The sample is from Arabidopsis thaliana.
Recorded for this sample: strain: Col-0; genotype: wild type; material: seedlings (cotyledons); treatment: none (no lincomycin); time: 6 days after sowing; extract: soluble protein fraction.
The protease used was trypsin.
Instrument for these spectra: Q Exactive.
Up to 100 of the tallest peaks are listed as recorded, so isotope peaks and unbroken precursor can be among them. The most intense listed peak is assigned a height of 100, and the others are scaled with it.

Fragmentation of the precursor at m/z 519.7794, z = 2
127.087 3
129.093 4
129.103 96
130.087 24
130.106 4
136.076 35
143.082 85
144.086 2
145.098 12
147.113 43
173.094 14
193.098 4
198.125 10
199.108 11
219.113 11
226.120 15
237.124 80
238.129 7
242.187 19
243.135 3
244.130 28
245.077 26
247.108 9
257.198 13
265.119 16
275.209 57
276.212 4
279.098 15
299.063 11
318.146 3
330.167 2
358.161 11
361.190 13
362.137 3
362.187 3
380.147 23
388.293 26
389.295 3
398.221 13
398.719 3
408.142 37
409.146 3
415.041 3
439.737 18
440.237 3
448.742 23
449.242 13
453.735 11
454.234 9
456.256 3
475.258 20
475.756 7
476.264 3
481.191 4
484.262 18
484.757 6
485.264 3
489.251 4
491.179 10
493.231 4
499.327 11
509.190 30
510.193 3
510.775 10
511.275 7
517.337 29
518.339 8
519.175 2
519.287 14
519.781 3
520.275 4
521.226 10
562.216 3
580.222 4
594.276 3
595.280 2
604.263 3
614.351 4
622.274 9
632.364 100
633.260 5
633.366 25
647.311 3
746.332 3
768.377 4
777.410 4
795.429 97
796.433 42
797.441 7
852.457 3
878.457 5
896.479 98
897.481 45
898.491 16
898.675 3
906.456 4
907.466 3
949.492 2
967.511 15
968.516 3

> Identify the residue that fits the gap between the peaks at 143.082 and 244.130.
A difference of 101.048 is observed; it matches threonine (T), residue mass 101.048.

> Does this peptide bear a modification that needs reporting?
Nope.

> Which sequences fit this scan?
#1 AATYDEIKK: high

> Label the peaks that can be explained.
632.364 y5; 896.479 y7; 795.429 y6; 129.103 y1-18; 143.082 b2; 237.124 int TY-28; 275.209 y2; 897.481 y7 isotope; 147.113 y1; 796.433 y6 isotope; 408.142 int YDE; 136.076 immonium Y; 509.190 int TYDE; 517.337 y4; 244.130 b3; 388.293 y3; 245.077 int DE; 633.366 y5 isotope; 130.087 y1-17; 380.147 int TYD; 448.742 y7^2+; 475.258 y8-18^2+; 242.187 int IK; 439.737 y7-18^2+; 484.262 y8^2+; 898.491 y7 2nd isotope; 265.119 int TY; 226.120 b3-18; 279.098 int YD; 967.511 y8; 173.094 int AT; 398.221 y6^2+; 449.242 y7^2+ isotope; 257.198 y2-18; 145.098 int AT-28; 499.327 y4-18; 358.161 int DEI; 521.226 int YDEI; 510.775 parent-18^2+; 247.108 int TY-18; 518.339 y4 isotope; 238.129 int TY-28 isotope; 475.756 y8-18^2+ isotope; 511.275 parent-18^2+ isotope; 797.441 y6 2nd isotope; 633.260 b6-18; 777.410 y6-18; 276.212 y2 isotope; 130.106 y1-18 isotope; 614.351 y5-18; 968.516 y8 isotope; 362.137 int TYD-18; 440.237 y7-18^2+ isotope; 389.295 y3 isotope; 510.193 int TYDE isotope; 398.719 y6^2+ isotope; 243.135 int EI; 746.332 b7-18; 409.146 int YDE isotope; 519.781 parent^2+; 144.086 b2 isotope

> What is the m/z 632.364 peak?
m/z: 632.364 | Ion: y5 | Description: the last 5 residues (DEIKK), charge 1+